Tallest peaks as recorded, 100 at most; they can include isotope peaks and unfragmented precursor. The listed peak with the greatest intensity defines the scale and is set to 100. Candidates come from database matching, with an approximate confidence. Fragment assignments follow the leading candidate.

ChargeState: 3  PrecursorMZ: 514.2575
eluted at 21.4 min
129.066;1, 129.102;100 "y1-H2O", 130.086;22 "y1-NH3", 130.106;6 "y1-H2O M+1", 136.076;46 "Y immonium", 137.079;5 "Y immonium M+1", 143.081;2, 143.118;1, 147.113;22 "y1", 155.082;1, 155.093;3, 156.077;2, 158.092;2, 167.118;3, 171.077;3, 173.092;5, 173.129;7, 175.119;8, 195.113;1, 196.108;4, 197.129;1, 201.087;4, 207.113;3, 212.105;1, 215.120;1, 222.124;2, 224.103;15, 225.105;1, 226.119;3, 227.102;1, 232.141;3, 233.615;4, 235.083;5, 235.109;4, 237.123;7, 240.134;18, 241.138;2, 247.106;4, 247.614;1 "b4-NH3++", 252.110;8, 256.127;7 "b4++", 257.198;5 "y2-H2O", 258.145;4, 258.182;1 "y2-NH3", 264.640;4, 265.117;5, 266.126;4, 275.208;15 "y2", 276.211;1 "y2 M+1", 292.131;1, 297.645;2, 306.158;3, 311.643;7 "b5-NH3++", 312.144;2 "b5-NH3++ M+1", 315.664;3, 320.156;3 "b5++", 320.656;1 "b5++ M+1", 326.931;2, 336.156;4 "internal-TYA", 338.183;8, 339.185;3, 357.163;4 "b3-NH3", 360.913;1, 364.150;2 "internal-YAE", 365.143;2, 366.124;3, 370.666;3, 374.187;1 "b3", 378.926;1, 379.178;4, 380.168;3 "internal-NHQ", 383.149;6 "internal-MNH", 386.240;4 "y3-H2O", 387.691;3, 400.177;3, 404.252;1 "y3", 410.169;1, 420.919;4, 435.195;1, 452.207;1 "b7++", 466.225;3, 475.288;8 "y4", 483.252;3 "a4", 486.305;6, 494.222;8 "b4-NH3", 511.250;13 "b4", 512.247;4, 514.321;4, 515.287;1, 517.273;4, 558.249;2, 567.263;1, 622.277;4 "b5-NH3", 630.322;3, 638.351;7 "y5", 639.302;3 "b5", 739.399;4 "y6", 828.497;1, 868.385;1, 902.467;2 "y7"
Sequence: KMNHQYTYAEKK
Conf.: 99%
Chemical formula: C68H105N19O20S
Monoisotopic mass: 1539.7504 Da
Mass error: +0.2 ppm
Explained intensity: 58%
Bonds covered: 9 of 11
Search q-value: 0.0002
Protein match: Histidine--tRNA ligase (hisS, P60920)
Residues: 384-395
Organism: Treponema denticola
Neutral mass: 1539.751 Da

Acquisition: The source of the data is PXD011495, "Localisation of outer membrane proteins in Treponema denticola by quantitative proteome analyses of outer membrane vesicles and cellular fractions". The sample was sourced from Treponema denticola ATCC 35405. Conditions of this sample: strain: ATCC 35405. Digestion was done with trypsin. Source instrument: Q Exactive.